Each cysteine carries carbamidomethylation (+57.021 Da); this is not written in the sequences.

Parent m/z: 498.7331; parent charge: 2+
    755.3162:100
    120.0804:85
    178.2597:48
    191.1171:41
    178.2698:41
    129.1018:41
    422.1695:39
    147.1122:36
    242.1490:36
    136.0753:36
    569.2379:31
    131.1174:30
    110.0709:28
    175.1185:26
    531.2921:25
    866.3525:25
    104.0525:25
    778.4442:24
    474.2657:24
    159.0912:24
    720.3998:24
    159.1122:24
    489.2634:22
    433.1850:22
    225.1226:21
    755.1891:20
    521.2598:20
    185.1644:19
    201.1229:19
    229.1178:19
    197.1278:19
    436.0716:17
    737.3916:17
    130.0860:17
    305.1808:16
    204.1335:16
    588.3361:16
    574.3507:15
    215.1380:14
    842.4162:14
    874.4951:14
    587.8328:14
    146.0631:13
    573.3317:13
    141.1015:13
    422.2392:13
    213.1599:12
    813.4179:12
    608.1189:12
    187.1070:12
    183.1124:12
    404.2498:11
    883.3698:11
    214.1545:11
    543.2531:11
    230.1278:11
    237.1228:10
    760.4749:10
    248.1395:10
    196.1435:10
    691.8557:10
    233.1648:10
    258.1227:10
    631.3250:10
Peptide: LQWFCDK
Certainty: near certain, 99%
Elemental formula: C46H65N11O12S | Share of listed intensity explained: 35% | Cleavages seen: 5 of 6 | Source protein: Leucine-rich PPR motif-containing protein, mitochondrial (LRPPRC, A0A096N260) | Location: 987-993
Fragment assignments:
120.0804,immonium F
129.1018,y1-H2O
130.0860,y1-NH3
147.1122,y1
159.0912,immonium W
214.1545,a2
225.1226,b2-NH3
242.1490,b2
422.1695,y3
433.1850,y6-H2O^2+
569.2379,y4
755.3162,y5
866.3525,y6-NH3
883.3698,y6

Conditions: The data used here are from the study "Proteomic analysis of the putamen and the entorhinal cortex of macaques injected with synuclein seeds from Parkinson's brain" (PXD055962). The sample: organism: Papio (baboon). Peptides were produced with trypsin as the protease. The mass spectrometer used was Orbitrap Fusion Lumos, with HCD as the fragmentation method.